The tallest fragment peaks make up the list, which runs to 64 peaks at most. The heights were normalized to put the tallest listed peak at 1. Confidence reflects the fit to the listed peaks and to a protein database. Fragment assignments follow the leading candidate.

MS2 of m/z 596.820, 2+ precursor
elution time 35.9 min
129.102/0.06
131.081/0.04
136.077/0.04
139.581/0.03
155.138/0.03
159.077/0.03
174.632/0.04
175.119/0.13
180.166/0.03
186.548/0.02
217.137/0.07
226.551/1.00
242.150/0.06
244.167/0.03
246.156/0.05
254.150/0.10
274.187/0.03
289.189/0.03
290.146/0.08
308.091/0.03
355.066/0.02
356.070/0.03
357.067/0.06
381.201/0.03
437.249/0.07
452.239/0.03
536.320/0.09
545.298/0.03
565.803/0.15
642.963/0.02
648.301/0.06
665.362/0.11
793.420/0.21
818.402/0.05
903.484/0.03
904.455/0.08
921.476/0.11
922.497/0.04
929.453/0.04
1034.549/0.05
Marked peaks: a2 131.08, imm(Y) 136.08, b2 159.08, y1 175.12, a3 244.17, b3-H2O 254.15, y2 274.19, y3 437.25, y7-H2O²⁺ 452.24, y4 536.32, y5 665.36, y6 793.42, y7-NH3 904.46, y7 921.48, y8 1034.55
Top candidate: GTLQQEVYVR - firm, 99%
Chemical formula: C52H85N15O17 | Bond coverage: 8 of 9 | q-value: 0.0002 | Observed mass: 1191.625 Da | Residues the ladder does not order: G1-T2

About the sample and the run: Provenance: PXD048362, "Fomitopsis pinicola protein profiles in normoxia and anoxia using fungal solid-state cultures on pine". The origin of the sample is Fomitopsis pinicola. Digestion enzyme: trypsin. The instrument in this experiment was Orbitrap Exploris 480.